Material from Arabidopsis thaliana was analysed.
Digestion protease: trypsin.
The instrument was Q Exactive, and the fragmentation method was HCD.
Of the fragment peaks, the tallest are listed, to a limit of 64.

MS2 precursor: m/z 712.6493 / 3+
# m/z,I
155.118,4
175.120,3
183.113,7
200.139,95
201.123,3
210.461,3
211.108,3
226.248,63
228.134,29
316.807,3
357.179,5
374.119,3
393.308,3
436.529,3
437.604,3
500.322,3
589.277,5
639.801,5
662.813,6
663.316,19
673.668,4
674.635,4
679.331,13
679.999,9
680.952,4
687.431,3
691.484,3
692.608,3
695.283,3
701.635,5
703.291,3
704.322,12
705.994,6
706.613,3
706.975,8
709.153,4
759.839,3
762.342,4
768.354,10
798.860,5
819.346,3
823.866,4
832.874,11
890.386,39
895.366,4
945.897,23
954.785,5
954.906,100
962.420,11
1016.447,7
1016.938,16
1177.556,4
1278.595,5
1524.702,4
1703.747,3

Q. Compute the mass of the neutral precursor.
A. Taking the proton mass 1.00728 off the m/z and then multiplying by 3 gives 2134.926 Da.

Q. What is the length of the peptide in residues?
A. Residues: 18.

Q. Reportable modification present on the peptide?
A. Nope.

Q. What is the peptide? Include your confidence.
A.
1. NIEDEQETSKAENNETER (confidence 99%)

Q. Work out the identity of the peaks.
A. 175.120 (y1); 200.139 (a2); 211.108 (b2-NH3); 228.134 (b2); 357.179 (b3); 374.119 (internal EDE); 589.277 (y10(2+)); 639.801 (y11(2+)); 674.635 (y17(3+)); 704.322 (y12(2+)); 706.975 (parent-NH3(3+)); 759.839 (y13-NH3(2+)); 762.342 (y6); 768.354 (y13(2+)); 823.866 (y14-H2O(2+)); 832.874 (y14(2+)); 890.386 (y15(2+)); 945.897 (y16-H2O(2+)); 954.906 (y16(2+)); 962.420 (y8); 1177.556 (y10); 1278.595 (y11)